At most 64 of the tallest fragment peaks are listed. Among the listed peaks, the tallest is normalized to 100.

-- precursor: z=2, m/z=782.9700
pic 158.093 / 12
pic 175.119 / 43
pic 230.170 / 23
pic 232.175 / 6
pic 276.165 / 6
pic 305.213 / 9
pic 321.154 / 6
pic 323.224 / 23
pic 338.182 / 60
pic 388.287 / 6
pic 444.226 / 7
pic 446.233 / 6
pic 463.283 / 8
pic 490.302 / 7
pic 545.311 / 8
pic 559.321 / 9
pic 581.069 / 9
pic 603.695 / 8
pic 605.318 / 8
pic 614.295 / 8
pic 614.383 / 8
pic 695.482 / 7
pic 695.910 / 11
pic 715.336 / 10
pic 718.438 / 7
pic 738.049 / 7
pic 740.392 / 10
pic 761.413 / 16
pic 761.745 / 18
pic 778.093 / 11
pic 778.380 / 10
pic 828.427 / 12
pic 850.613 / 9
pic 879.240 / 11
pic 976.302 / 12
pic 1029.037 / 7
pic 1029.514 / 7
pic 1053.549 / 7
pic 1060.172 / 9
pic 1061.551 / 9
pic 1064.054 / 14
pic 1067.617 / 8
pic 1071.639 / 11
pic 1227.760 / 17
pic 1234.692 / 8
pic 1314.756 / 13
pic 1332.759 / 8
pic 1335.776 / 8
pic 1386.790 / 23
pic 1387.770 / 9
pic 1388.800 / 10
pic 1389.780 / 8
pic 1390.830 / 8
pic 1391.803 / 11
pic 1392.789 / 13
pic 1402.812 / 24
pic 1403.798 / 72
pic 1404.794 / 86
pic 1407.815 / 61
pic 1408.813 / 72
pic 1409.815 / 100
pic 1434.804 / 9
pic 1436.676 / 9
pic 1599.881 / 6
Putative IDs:
  [+304.2071]-K[+304.2071]LTFEYR (prob. 0.95)
Modified residues: a TMTpro tag on the N-terminus and a TMTpro tag on K1
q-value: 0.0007
Taxon: Homo sapiens
Assigned peaks: y1-NH3 = 158.09, y1 = 175.12, whole tag = 305.21, y2-NH3 = 321.15, y2 = 338.18, y4 = 614.30, b5++ = 614.38, b6++ = 695.91, y5 = 715.34, y6 = 828.43, b2 = 850.61, b5 = 1227.76, b6 = 1390.83

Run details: The specimen is from Homo sapiens. Sample details: run type: fraction series; material: spinal cord tissue; extract: high-pH reversed-phase peptide fraction; fraction: 23. Proteins were subjected to digestion with trypsin. The peptide ions were fragmented by HCD; the mass spectrometer was Orbitrap Astral.